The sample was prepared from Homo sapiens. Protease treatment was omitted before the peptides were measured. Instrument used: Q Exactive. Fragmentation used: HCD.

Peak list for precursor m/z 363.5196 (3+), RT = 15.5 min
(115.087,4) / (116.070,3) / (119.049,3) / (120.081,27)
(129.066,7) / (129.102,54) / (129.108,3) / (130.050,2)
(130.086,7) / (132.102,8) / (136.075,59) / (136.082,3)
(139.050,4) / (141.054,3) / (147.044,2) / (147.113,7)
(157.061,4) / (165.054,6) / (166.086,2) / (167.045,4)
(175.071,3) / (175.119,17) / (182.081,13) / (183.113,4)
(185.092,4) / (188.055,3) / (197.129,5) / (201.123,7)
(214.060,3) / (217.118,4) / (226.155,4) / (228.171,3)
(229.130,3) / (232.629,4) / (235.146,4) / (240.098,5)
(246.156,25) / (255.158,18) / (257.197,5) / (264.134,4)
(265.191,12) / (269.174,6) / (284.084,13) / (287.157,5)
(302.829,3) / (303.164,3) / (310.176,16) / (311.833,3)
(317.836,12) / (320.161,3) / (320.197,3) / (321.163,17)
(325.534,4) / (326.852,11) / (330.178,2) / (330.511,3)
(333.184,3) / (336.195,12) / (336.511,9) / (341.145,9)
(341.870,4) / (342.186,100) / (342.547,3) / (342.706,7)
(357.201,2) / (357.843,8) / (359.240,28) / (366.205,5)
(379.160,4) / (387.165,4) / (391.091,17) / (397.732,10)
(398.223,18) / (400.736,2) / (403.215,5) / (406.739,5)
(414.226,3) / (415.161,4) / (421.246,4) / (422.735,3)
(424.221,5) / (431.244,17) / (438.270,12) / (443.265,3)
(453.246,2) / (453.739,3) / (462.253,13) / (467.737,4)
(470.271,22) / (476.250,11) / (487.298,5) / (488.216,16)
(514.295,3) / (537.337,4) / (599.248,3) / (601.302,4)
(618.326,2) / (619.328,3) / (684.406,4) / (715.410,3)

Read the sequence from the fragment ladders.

The precursor sits at m/z 363.5196 with charge 3+, so the neutral mass is 1087.537 Da.

Start at 19.018 (water plus a proton) and follow the y series from the C-terminus:
y1 182.081: +163.063 = Y
y2 310.176: +128.095 = K
y3 438.270: +128.094 = K
y4 537.337: +99.067 = V
y5 684.406: +147.069 = F
Interval from the last y ion to the full peptide (MH+): 404.14 = a gap, not read here

So far the sequence reads [404.14 Da]FVKKY, with masses in place of the unread parts.

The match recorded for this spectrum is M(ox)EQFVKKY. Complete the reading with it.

404.14 = M(ox)EQ (calculated 404.137)
Calculated mass 1087.537 Da; observed 1087.537 Da.

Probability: 99%
Ion assignments:
* 182.081 = y1
* 310.176 = y2
* 438.270 = y3
* 537.337 = y4
* 269.174 = y4^2
* 684.406 = y5
* 342.706 = y5^2
* 406.739 = y6^2
* 421.246 = y3-NH3
* 398.223 = y6-NH3^2
* 462.253 = y7-H2O^2
* 341.145 = b3-CH4SO
* 342.186 = prec-CH4SO^3
* 357.843 = prec-NH3^3
* 120.081 = imm. F
* 136.075 = imm. Y
Probable co-eluting peptide: M(ox)PKDIQLAR/3 at m/z 363.20, with y1 175.119, y2 246.156, y3 359.240, y4 487.298, b4 488.216, b5 601.302, y6 715.410